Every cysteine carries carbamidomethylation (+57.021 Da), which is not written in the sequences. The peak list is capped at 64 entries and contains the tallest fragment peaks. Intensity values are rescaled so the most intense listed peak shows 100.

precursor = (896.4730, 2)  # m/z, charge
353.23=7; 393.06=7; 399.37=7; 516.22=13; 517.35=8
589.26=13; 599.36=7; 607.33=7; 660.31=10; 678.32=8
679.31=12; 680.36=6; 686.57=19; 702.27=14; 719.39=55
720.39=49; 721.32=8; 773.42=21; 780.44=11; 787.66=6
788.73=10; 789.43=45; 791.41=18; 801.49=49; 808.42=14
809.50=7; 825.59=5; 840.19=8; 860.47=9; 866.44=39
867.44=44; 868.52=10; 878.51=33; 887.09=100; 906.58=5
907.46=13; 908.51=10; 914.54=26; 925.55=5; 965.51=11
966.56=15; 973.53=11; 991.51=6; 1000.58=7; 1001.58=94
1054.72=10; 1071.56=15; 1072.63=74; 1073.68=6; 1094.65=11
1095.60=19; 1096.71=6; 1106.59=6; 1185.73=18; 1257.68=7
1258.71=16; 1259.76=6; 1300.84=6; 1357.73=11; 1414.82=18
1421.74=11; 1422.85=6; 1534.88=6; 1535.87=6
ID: ITYGGDLASIDSSLLTR(+10) [very high]
PTMs: a heavy SILAC label on R17
Formula: C71[13C]6H128N16[15N]4O28
Precursor mass error: +1.4 ppm
Backbone bonds with an ion: 13 of 16
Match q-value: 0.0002
Order taken from the database: S13-L14, L15-R17
Peak labels: {"y3": 399.37, "b6-18": 589.26, "y5": 599.36, "b6": 607.33, "y13^2": 679.31, "y6": 686.57, "b7-18": 702.27, "b8-18": 773.42, "y15-18^2": 780.44, "y15^2": 789.43, "b8": 791.41, "y7": 801.49, "y16^2": 840.19, "b9-18": 860.47, "b9": 878.51, "parent-18^2": 887.09, "y8": 914.54, "b10-18": 973.53, "b10": 991.51, "y9": 1001.58, "y10": 1072.63, "y10 13C": 1073.68, "b11": 1106.59, "y11": 1185.73, "y12": 1300.84, "y13": 1357.73, "y14": 1414.82}

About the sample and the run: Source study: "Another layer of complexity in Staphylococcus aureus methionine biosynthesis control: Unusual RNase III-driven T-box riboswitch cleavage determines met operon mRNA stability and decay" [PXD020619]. The sample analysed here came from Staphylococcus aureus subsp. aureus str. Newman. Enzymatic digestion was performed using trypsin. Precursor fragmentation: CID. The fragment scans are low resolution (about ±0.5 m/z).